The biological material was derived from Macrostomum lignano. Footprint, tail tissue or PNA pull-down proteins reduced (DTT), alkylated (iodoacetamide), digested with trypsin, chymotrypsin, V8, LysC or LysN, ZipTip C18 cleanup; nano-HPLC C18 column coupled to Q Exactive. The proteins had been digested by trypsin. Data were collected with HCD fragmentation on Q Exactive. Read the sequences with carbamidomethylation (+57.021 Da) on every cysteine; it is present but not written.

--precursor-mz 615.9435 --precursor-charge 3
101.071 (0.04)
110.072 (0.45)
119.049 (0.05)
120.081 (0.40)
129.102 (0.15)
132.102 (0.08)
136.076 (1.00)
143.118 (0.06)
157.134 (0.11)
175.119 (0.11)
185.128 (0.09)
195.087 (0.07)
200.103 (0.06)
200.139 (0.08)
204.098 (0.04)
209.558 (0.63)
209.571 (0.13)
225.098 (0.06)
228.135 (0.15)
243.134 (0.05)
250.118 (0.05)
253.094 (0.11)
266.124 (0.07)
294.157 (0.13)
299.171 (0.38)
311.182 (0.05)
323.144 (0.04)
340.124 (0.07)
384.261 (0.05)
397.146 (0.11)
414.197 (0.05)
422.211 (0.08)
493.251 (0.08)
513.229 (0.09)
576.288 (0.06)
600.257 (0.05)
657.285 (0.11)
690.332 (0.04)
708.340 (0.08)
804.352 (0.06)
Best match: VGHQATNYGNFGSHDEL
Confidence in the match: 99%
Runners-up: none in contention
Mods: none; Precursor error: +0.5 ppm; Matched intensity: 63%; Cleavages seen: 9 of 16; Precursor neutral mass: 1844.809 Da; Specificity: one end was not made by the enzyme
Peak assignments:
mz,ion
101.071,imm Q
110.072,imm H
120.081,imm F
129.102,a2
132.102,y1
136.076,imm Y
195.087,internal GH
200.103,internal QA
225.098,internal SH
243.134,y2-H2O
253.094,internal HD
266.124,internal HQ
294.157,b3
323.144,internal GHQ
340.124,internal SHD
397.146,internal GSHD
422.211,b4
493.251,b5
513.229,y4
576.288,b6-H2O
600.257,y5
657.285,y6
690.332,b7-H2O
708.340,b7
804.352,y7